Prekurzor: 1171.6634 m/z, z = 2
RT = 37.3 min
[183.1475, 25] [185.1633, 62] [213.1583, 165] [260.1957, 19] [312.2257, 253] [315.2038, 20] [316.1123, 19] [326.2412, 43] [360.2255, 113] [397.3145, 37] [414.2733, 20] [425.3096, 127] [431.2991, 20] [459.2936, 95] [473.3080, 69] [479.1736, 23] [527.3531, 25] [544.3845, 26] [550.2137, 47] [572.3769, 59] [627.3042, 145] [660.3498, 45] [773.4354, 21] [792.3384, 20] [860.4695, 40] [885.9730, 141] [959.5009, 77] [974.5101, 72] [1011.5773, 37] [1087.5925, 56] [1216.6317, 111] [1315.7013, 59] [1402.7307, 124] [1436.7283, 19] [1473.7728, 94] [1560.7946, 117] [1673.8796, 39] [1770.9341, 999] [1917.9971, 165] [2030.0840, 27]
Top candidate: VIVLFPLSASVELNSLGEDVLK, probability 99%
Modified residues: none
Calculated mass: 2341.3145 Da
Precursor error: -0.9 ppm
Share of listed intensity explained: 85%
Bond coverage: 16 of 21
Neutral mass: 2341.312 Da
Explained peaks:
260.1957,y2
660.3498,y6
773.4354,y7
860.4695,y8
974.5101,y9
1087.5925,y10
1216.6317,y11
1315.7013,y12
1402.7307,y13
1473.7728,y14
1560.7946,y15
1673.8796,y16
1770.9341,y17
885.9730,y17++
1917.9971,y18
959.5009,y18++
213.1583,b2
312.2257,b3
425.3096,b4
572.3769,b5
185.1633,a2
397.3145,a4
544.3845,a5
326.2412,internal IVL
360.2255,internal VLF
473.3080,internal IVLF

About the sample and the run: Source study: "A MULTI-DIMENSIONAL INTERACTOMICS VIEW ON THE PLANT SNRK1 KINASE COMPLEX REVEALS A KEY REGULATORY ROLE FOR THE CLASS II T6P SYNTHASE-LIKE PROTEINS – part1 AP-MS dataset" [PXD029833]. The sample was obtained from Arabidopsis thaliana. The study maps the protein interaction landscape of the plant SnRK1 kinase complex in Arabidopsis. This part holds affinity purification–mass spectrometry runs of GSrhino-tagged SnRK1 subunits and interactors, expressed in cell cultures or seedlings, with some experiments using DSP cross-linking or digitonin. Protease: trypsin.